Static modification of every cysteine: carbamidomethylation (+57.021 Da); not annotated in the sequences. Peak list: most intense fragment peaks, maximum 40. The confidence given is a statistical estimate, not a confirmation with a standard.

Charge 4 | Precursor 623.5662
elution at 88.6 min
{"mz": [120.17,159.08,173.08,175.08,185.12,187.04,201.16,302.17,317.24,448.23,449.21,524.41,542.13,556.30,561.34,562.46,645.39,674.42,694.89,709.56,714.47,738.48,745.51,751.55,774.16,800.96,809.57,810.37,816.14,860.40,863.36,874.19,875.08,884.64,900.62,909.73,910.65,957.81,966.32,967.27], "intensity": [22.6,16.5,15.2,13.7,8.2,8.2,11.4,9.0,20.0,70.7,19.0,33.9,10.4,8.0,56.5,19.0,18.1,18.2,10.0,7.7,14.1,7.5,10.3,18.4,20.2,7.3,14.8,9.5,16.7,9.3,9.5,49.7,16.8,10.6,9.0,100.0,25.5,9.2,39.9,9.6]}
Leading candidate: HAGYLDGFELSRAEAEALIMAAR
Estimated confidence: very strong, 99%
Modified residues: none | Precursor mass error: +1.3 ppm | Cleavages seen: 14 of 22 | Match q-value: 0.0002 | Protein match: Transcription termination/antitermination protein NusA (nusA, A0A2N9AQV6) | Species: Methylorubrum extorquens | Measured neutral mass: 2490.236 Da
Annotated peaks:
| m/z | ion |
|---|---|
| 909.73 | b_17++ |
| 448.23 | y_4 |
| 561.34 | y_5 |
| 874.19 | b_16++ |
| 966.32 | b_18++ |
| 120.17 | immonium F |
| 774.16 | b_14++ |
| 317.24 | y_3 |
| 449.21 | y_4 13C |
| 562.46 | y_5 13C |
| 751.55 | y_14++ |
| 674.42 | y_6 |
| 816.14 | y_15++ |
| 159.08 | y_3++ |
| 809.57 | b_15++ |
| 714.47 | b_7 |
| 175.08 | y_1 |
| 542.13 | b_5 |
| 745.51 | y_7 |
| 694.89 | y_13++ |
| 900.62 | b_17-H2O++ |
| 709.56 | b_13++ |

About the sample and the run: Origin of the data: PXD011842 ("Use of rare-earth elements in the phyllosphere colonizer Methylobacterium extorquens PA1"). The material is from Methylorubrum extorquens PA1. Recorded for this sample: strain: PA1; material: bacterial cells. Proteolysis: trypsin. The mass spectrometer used was Orbitrap Fusion, with HCD as the fragmentation method. Fragments were measured at unit resolution, so match them within 0.5 m/z.